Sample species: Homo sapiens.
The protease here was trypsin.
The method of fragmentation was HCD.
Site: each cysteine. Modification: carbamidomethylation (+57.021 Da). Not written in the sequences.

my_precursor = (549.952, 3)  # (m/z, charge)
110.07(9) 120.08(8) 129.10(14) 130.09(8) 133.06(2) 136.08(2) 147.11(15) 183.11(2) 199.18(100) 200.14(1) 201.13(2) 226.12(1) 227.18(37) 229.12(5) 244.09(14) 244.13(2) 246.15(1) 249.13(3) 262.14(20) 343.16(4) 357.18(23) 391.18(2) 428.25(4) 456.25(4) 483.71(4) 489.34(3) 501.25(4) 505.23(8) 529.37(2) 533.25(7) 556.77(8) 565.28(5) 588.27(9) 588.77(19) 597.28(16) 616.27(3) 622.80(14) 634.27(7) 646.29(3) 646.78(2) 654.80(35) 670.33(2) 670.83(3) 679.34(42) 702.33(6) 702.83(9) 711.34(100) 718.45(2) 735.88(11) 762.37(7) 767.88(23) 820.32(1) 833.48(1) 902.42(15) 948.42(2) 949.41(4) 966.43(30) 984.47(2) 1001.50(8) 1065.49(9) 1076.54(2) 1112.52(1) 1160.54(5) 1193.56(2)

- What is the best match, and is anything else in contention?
  LLLDQVGM[Oxidation]KENEDK
ID confidence: 99%

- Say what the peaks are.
  711.34 y12++, 199.18 a2, 679.34 y12-CH4SO++, 227.18 b2, 654.80 y11++, 966.43 y8, 767.88 y13++, 357.18 internal LDQ, 262.14 y2, 588.77 y10-NH3++, 597.28 y10++, 902.42 y8-CH4SO, 147.11 y1, 129.10 y1-H2O, 244.09 internal DQ, 622.80 y11-CH4SO++, 735.88 y13-CH4SO++, 1065.49 y9, 702.83 y12-NH3++, 588.27 y10-H2O++, 505.23 y4, 1001.50 y9-CH4SO, 130.09 y1-NH3, 634.27 y5, 533.25 y9++, 762.37 y6, 702.33 y12-H2O++, 229.12 internal LD, 565.28 y10-CH4SO++, 501.25 y9-CH4SO++, 456.25 internal LDQV, 483.71 y8++, 343.16 internal DQV, 616.27 y5-H2O, 201.13 internal LD-CO, 391.18 y3, 1193.56 y10, 948.42 y8-H2O, 244.13 y2-H2O

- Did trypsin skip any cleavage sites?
  The chain stayed uncut after K9, which makes 1.

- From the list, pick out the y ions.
  y1, y2, y3, y4, y5, y6, y8, y9, y10, y11, y12 and y13.